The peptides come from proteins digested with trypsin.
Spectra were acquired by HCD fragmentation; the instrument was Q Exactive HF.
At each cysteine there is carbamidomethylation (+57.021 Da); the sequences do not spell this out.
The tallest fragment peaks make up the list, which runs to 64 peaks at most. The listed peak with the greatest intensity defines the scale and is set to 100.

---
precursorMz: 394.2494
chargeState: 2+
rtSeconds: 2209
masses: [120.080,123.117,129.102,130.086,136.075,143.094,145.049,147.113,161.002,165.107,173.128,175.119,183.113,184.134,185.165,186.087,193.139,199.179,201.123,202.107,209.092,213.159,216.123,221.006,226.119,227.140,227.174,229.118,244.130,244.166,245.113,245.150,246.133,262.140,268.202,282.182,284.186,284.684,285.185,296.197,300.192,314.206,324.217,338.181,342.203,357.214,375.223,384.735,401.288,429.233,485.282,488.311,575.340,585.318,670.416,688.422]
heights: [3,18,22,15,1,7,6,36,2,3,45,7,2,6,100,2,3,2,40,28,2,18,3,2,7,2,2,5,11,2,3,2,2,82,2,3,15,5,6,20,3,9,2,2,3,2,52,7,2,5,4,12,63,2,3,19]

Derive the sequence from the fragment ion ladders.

Taking the precursor at m/z 394.2494 with its charge of 2+, we get a neutral mass of 786.484 Da.

Stepping through the y ions from the C-terminus, beginning from water plus a proton (19.018):
y1 147.113: +128.095 = K
y2 262.140: +115.027 = D
y3 375.223: +113.083 = L/I
y4 488.311: +113.088 = L/I
y5 575.340: +87.029 = S
y6 688.422: +113.082 = L/I
Subtract the last y ion from the whole peptide (MH+): 99.07 = V

The b ions, taken from the N-terminus, build up from a proton (1.007):
b2 213.159: +212.152 = maybe L/I + V; order not shown
b3 300.192: +87.033 = S

Assigned peptide VLSIIDK, theoretical mass 786.485 Da. The steps do not tell L from I, so the letters chosen there are not shown by the ladders.

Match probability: 99%
Peak annotations: {"y_1": 147.113, "y_2": 262.140, "y_3": 375.223, "y_4": 488.311, "y_5": 575.340, "y_6": 688.422, "b_2": 213.159, "b_3": 300.192, "y_1-H2O": 129.102, "y_1-NH3": 130.086, "y_2-H2O": 244.130, "y_2-NH3": 245.113, "y_3-H2O": 357.214, "y_6-H2O": 670.416, "b_3-H2O": 282.182, "a_2": 185.165, "int. LS-CO": 173.128, "int. LS-H2O": 183.113, "int. II-CO": 199.179, "int. LS": 201.123, "int. II": 227.174, "int. ID": 229.118, "int. LSI-H2O": 296.197, "int. LSI": 314.206, "int. IID": 342.203, "int. SIID": 429.233}